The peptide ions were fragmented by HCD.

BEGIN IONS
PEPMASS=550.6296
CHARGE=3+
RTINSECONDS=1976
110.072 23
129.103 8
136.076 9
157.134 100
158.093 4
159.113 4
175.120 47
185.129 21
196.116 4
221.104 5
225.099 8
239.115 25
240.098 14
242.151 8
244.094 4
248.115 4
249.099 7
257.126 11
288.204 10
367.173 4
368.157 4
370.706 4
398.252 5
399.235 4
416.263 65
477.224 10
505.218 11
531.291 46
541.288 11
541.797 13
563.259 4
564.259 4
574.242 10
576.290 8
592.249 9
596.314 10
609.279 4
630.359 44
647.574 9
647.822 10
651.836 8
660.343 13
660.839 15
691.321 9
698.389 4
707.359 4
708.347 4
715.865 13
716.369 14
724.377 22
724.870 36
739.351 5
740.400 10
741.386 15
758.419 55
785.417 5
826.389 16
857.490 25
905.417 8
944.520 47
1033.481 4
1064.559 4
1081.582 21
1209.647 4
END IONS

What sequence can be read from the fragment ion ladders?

In neutral form, the 3+ precursor at m/z 550.6296 has a mass of 1648.867 Da.

y ladder, read from the C-terminal end, beginning with water plus a proton (19.018):
y1 175.120: +156.102 = R
y2 288.204: +113.084 = L/I
y3 416.263: +128.059 = Q
y4 531.291: +115.028 = D
y5 630.359: +99.068 = V
y6 758.419: +128.060 = Q
y7 857.490: +99.071 = V
y8 944.520: +87.030 = S
y9 1081.582: +137.062 = H
y10 1209.647: +128.065 = Q
Last y ion to MH+: 440.23 = a stretch of undetermined residues

Result: [gap 440.23]QHSVQVDQLR, incomplete where a mass is shown. L stands for leucine or isoleucine, which have the same mass.

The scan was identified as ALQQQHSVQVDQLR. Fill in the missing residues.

ALQQ accounts for the 440.23 gap (calc. 440.238).
The peptide's calculated mass is 1648.865 Da.

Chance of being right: 99%
Peak identities: 110.07 Imm-H, 157.13 a2, 158.09 y1-17, 175.12 y1, 185.13 b2, 225.10 int. HS, 242.15 int. LQ, 244.09 int. DQ, 257.13 int. QQ, 288.20 y2, 370.71 y6-18(2+), 398.25 y3-18, 399.24 y3-17, 416.26 y3, 531.29 y4, 541.29 y9(2+), 596.31 y10-18(2+), 630.36 y5, 660.34 y11-18(2+), 660.84 y11-17(2+), 724.38 y12-18(2+), 724.87 y12-17(2+), 741.39 y6-17, 758.42 y6, 857.49 y7, 944.52 y8, 1064.56 y9-17, 1081.58 y9, 1209.65 y10